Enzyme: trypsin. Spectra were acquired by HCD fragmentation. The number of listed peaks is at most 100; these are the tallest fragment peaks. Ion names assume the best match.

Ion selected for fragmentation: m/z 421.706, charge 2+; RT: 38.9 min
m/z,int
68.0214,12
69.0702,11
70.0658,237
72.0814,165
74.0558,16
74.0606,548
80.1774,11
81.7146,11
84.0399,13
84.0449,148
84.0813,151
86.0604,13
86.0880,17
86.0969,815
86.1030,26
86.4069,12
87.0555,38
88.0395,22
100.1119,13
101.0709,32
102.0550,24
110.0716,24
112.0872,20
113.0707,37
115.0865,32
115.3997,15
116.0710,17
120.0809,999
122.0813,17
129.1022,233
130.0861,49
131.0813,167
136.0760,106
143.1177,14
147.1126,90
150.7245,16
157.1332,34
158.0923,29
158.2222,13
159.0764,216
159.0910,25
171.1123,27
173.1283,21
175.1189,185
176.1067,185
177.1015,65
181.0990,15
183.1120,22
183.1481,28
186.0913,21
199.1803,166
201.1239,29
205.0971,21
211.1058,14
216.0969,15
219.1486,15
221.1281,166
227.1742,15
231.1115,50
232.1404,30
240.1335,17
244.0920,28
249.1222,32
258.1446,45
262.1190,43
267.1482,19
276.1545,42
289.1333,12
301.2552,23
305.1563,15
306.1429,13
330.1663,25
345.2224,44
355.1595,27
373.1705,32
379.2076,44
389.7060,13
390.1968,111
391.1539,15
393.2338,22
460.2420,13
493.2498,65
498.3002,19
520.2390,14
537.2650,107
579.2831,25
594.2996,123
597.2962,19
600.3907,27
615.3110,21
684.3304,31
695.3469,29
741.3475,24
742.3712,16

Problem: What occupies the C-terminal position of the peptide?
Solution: Lysine, symbol K.

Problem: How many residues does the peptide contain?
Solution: Its length is 7 residues.

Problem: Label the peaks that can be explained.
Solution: [(147.1126, "y1 +K"), (276.1545, "y2 +E"), (390.1968, "y3 +N"), (537.2650, "y4 +F"), (684.3304, "y5 +F"), (741.3475, "y6 +G"), (159.0764, "b2 +TG"), (306.1429, "b3 +F"), (129.1022, "y1-H2O"), (130.0861, "y1-NH3"), (258.1446, "y2-H2O"), (373.1705, "y3-NH3"), (520.2390, "y4-NH3"), (74.0606, "a1"), (131.0813, "a2"), (84.0449, "imm(E-H2O)"), (84.0813, "imm(K-NH3)"), (87.0555, "imm(N)"), (102.0550, "imm(E)"), (120.0809, "imm(F)")]

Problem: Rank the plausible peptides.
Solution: TGFFNEK, firm, 99%